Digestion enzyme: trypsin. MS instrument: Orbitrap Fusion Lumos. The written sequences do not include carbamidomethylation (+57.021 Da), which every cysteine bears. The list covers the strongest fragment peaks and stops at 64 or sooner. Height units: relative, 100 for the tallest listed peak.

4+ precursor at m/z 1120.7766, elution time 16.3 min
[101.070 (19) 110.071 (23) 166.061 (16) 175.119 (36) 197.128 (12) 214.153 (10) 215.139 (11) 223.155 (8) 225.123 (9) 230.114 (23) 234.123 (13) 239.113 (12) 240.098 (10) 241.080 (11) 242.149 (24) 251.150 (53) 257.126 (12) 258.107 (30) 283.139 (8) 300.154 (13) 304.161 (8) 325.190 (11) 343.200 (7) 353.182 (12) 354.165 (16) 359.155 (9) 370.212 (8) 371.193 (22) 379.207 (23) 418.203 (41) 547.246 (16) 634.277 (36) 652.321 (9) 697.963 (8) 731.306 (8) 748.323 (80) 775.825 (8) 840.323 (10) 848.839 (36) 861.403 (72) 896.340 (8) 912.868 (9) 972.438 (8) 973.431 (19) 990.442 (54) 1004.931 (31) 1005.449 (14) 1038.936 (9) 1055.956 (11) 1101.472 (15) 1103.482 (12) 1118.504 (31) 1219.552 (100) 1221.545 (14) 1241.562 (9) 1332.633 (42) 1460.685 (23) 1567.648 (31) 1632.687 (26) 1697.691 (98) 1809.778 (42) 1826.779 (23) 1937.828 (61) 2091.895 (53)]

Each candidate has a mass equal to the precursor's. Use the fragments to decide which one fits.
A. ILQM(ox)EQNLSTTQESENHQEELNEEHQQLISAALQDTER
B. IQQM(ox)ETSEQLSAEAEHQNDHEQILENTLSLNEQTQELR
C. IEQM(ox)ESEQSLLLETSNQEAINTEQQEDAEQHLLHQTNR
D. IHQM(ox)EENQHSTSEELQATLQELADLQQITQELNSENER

D

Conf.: almost certain
Ion assignments:
1219.552 y10
748.323 y6
861.403 y7
1937.828 b16
990.442 y8
251.150 b2
2091.895 b18-H2O
1809.778 b15
1332.633 y11
418.203 y3
634.277 y5
175.119 y1
848.839 b14^2
1004.931 b17^2
1118.504 y9
1567.648 b13
258.107 internal QE
1632.687 b14-CH4SO
242.149 internal LQ
110.071 imm(H)
1460.685 y12
230.114 internal TQ
379.207 b3
371.193 internal ELQ
973.431 y8-NH3
101.070 imm(Q)
547.246 y4
1101.472 y9-NH3
300.154 internal LAD
1103.482 b19-NH3^2
353.182 internal ELQ-H2O
257.126 internal QQ
197.128 internal TL-H2O
215.139 internal TL
240.098 internal QE-H2O
214.153 internal LQ-CO
840.323 b14-NH3^2
359.155 internal TQE
223.155 a2
304.161 y2
972.438 y8-H2O